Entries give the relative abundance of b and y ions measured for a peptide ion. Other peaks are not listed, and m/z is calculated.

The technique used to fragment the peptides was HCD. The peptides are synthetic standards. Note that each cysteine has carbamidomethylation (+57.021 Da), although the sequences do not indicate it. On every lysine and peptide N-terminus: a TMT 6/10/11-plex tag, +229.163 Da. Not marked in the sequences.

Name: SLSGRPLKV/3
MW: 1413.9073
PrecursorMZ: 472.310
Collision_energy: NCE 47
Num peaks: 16
118.086 2 y1+
317.202 100 b1+
365.724 16 b5++
414.250 7 b6++
430.286 80 b2+
449.805 3 y6++
470.793 3 b7++
475.344 80 y2+
493.321 8 y7++
517.318 62 b3+
549.863 3 y8++
574.340 39 b4+
588.428 42 y3+
685.481 55 y4+
730.441 4 b5+
940.578 5 b7+

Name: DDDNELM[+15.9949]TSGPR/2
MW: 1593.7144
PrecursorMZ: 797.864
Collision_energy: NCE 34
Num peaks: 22
175.119 11 y1+
272.172 11 y2+
329.193 19 y3+
345.197 43 b1+
416.225 31 y4+
460.224 67 b2+
517.273 15 y5+
575.251 100 b3+
664.308 2 y6+
689.294 11 b4+
777.392 11 y7+
818.337 43 b5+
906.435 2 y8+
931.421 20 b6+
1020.478 15 y9+
1078.456 6 b7+
1135.505 7 y10+
1179.504 2 b8+
1250.532 3 y11+
1266.536 2 b9+
1323.557 2 b10+
1420.610 2 b11+

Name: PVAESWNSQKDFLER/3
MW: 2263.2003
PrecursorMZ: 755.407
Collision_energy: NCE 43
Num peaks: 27
175.119 100 y1+
304.162 12 y2+
327.223 5 b1+
417.246 10 y3+
426.291 45 b2+
497.328 34 b3+
518.803 1 y6++
564.314 92 y4+
582.832 1 y7++
626.371 43 b4+
679.341 9 y5+
683.370 3 y9++
713.403 30 b5+
776.409 1 y10++
819.925 4 y11++
850.954 9 b11++
884.447 3 y12++
899.482 5 b6+
919.965 2 y13++
924.488 1 b12++
969.500 1 y14++
1013.525 4 b7+
1036.599 2 y6+
1045.552 3 b14++
1228.616 2 b9+
1251.689 2 y8+
1365.732 3 y9+

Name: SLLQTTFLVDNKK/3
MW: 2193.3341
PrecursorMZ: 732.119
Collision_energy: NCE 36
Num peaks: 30
317.202 26 b1+
376.276 26 y1+
424.292 100 y3++
430.286 37 b2+
481.805 16 y4++
531.340 11 y5++
543.370 47 b3+
587.882 16 y6++
661.416 11 y7++
671.429 32 b4+
711.940 11 y8++
733.534 5 y2+
762.464 16 y9++
772.477 16 b5+
826.493 21 y10++
847.577 21 y3+
873.524 16 b6+
883.035 16 y11++
910.040 11 b12++
939.577 5 y12++
962.604 32 y4+
1020.593 79 b7+
1061.672 21 y5+
1133.677 16 b8+
1174.756 16 y6+
1232.745 5 b9+
1321.824 11 y7+
1347.772 21 b10+
1422.872 5 y8+
1523.920 5 y9+

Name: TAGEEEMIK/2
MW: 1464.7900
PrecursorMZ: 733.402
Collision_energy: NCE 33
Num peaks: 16
331.218 51 b1+
376.276 100 y1+
402.255 35 b2+
459.276 14 b3+
489.360 31 y2+
588.319 35 b4+
620.400 35 y3+
717.362 36 b5+
749.443 34 y4+
846.404 49 b6+
878.485 26 y5+
977.445 49 b7+
1007.528 10 y6+
1064.550 39 y7+
1090.529 41 b8+
1135.587 37 y8+

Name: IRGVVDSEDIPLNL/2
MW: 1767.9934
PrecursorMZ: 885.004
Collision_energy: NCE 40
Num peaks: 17
246.145 13 y2+
343.254 3 b1+
359.229 3 y3+
456.282 7 y4+
478.790 2 b7++
499.355 4 b2+
543.311 9 b8++
600.825 100 b9++
655.445 2 b4+
657.367 7 b10++
705.893 3 b11++
754.514 2 b5+
869.541 24 b6+
956.573 1 b7+
1085.615 4 b8+
1200.642 60 b9+
1313.726 3 b10+

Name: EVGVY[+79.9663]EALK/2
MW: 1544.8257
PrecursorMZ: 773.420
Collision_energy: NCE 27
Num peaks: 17
359.213 90 b1+
376.276 73 y1+
458.281 100 b2+
489.360 16 y2+
515.303 26 b3+
560.397 27 y3+
594.317 5 y8++
614.371 25 b4+
689.440 11 y4+
857.401 5 b5+
932.469 18 y5+
986.443 16 b6+
1031.538 12 y6+
1057.480 12 b7+
1088.559 57 y7+
1170.565 21 b8+
1187.627 28 y8+

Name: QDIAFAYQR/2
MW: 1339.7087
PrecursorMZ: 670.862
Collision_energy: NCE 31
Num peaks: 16
175.119 48 y1+
303.178 5 y2+
358.229 25 b1+
466.241 7 y3+
473.256 99 b2+
537.278 10 y4+
586.340 32 b3+
657.377 71 b4+
684.346 14 y5+
755.383 28 y6+
804.445 65 b5+
868.468 100 y7+
875.482 95 b6+
983.495 45 y8+
1038.546 36 b7+
1166.604 26 b8+

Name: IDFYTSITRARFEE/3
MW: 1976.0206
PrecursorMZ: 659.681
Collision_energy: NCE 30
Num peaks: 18
148.060 21 y1+
343.254 22 b1+
424.171 6 y3+
454.733 6 y7++
458.281 88 b2+
511.275 6 y8++
554.791 6 y9++
580.273 4 y4+
605.350 68 b3+
651.310 27 y5+
663.866 25 b9++
686.846 8 y11++
699.385 9 b10++
760.381 100 y12++
768.413 43 b4+
817.894 32 y13++
869.461 16 b5+
956.493 18 b6+

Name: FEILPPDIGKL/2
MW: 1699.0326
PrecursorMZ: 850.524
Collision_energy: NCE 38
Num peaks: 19
377.239 22 b1+
436.276 3 y6++
484.803 13 y7++
489.360 8 y2+
506.281 100 b2+
546.381 23 y3+
619.365 96 b3+
659.465 36 y4+
732.449 83 b4+
774.492 9 y5+
784.976 5 b10++
829.502 3 b5+
871.545 20 y6+
968.598 100 y7+
1041.582 6 b7+
1081.682 12 y8+
1154.666 1 b8+
1194.766 3 y9+
1323.808 3 y10+

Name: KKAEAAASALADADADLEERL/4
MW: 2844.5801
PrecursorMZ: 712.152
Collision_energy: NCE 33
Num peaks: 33
288.203 7 y2+
405.939 1 b5+++
417.246 16 y3+
429.618 6 b6+++
453.297 16 b7+++
482.308 43 b8+++
505.987 76 b9+++
543.682 29 b10+++
546.288 19 y4+
567.361 10 b11+++
572.886 6 b4++
605.703 58 b12+++
608.405 4 b5++
629.382 4 b13+++
643.924 11 b6++
659.372 27 y5+
667.724 13 b14+++
679.442 20 b7++
691.403 2 b15+++
722.958 51 b8++
729.746 3 b16+++
758.477 100 b9++
774.399 26 y6+
815.019 32 b10++
845.436 26 y7+
850.537 9 b11++
908.051 15 b12++
960.463 24 y8+
1001.083 3 b14++
1031.500 13 y9+
1094.115 2 b16++
1146.527 16 y10+
1217.564 10 y11+

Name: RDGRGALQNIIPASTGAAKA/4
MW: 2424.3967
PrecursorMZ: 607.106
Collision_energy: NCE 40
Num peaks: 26
357.714 1 b4++
361.879 9 b8+++
386.271 6 b1+
399.893 34 b9+++
421.743 1 b6++
437.588 9 b10+++
447.313 33 y2+
475.283 3 b11+++
478.285 3 b7++
501.298 6 b2+
507.633 1 b12+++
518.350 34 y3+
542.315 12 b8++
589.387 15 y4+
599.336 100 b9++
642.376 46 y18+++
646.409 28 y5+
655.878 44 b10++
712.420 27 b11++
747.456 7 y6+
760.947 3 b12++
796.465 7 b13++
834.488 7 y7+
905.525 4 y8+
919.016 2 b16++
1002.578 9 y9+

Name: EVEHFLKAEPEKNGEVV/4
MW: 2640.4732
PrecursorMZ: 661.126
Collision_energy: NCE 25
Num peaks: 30
118.086 5 y1+
217.155 14 y2+
362.695 19 b4++
436.229 14 b5++
447.936 13 b7+++
471.615 8 b8+++
492.771 7 b6++
514.629 100 b9+++
546.980 2 b10+++
550.811 13 y8++
587.324 6 b3+
589.994 6 b11+++
640.040 1 y13+++
671.400 2 b7++
685.726 2 y14+++
706.919 2 b8++
709.080 13 b12+++
724.383 5 b4+
747.094 4 b13+++
766.102 4 b14+++
771.440 17 b9++
809.116 43 b15+++
829.480 7 y11++
842.139 14 b16+++
874.520 2 y6+
884.488 4 b11++
886.022 8 y12++
959.556 5 y13++
1100.615 15 y8+
1300.695 1 y10+

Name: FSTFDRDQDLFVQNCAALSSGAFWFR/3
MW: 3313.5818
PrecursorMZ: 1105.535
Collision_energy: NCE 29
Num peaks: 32
175.119 19 y1+
377.239 12 b1+
508.267 6 y3+
549.775 31 b7++
671.317 100 b9++
727.859 19 b10++
783.394 6 y6+
801.393 50 b11++
827.414 31 b5+
850.928 38 b12++
870.426 19 y7+
914.957 38 b13++
957.458 50 y8+
971.978 25 b14++
1051.994 19 b15++
1070.542 31 y9+
1087.512 25 b16++
1123.031 31 b17++
1141.579 31 y10+
1179.573 12 b18++
1212.616 31 y11+
1244.595 31 y21++
1330.634 6 b22++
1341.627 6 b9+
1372.647 19 y12+
1404.168 6 b23++
1486.690 25 y13+
1601.780 6 b11+
1614.748 19 y14+
1700.848 6 b12+
1713.817 6 y15+
1973.969 12 y17+